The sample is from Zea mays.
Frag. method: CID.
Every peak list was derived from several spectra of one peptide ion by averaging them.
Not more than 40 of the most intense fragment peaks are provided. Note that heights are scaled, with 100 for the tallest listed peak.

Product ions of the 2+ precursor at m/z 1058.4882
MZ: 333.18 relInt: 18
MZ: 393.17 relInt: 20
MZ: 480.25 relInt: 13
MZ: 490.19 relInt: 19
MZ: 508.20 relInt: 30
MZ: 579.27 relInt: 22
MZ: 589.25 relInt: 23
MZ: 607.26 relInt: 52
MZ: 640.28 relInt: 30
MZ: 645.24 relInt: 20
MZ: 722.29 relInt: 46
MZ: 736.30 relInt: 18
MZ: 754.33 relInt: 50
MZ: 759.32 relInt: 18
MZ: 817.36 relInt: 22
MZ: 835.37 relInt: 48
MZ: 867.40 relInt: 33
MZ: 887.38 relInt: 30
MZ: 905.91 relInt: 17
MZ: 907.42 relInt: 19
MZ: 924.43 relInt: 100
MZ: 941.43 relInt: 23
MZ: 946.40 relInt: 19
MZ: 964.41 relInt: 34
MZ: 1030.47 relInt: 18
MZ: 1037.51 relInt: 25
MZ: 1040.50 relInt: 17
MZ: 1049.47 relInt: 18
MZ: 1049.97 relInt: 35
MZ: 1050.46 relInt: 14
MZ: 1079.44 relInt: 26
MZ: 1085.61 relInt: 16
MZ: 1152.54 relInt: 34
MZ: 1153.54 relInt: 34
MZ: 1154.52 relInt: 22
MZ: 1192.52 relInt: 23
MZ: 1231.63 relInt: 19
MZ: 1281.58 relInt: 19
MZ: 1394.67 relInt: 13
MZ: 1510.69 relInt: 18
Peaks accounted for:
924.43  y7
607.26  b6
754.33  y5
835.37  b8
722.29  b7
1049.97  prec-NH3 2+
1153.54  y9 isotope
1152.54  y9
964.41  b9
867.40  y6
508.20  b5
640.28  y4
1079.44  b10
1037.51  y8
941.43  y16 2+
589.25  b6-H2O
1192.52  b11
579.27  a6
817.36  b8-H2O
393.17  b4
1281.58  y10
946.40  b9-H2O
490.19  b5-H2O
907.42  y7-NH3
333.18  y2
1049.47  prec-H2O 2+
905.91  y15 2+
1050.46  prec-NH3 2+ isotope
1394.67  y11
480.25  y3
Call: SFASDVDLEDLGLNC[Carbamidomethyl]FWK
Assignment confidence: 99%
Modified residues: carbamidomethylation on C15 | Molecular formula: C95H138N22O31S | Monoisotopic mass: 2114.9619 Da | Bond coverage: 15 of 17 | Source protein: Indole-3-acetaldehyde oxidase (AO1, O23887)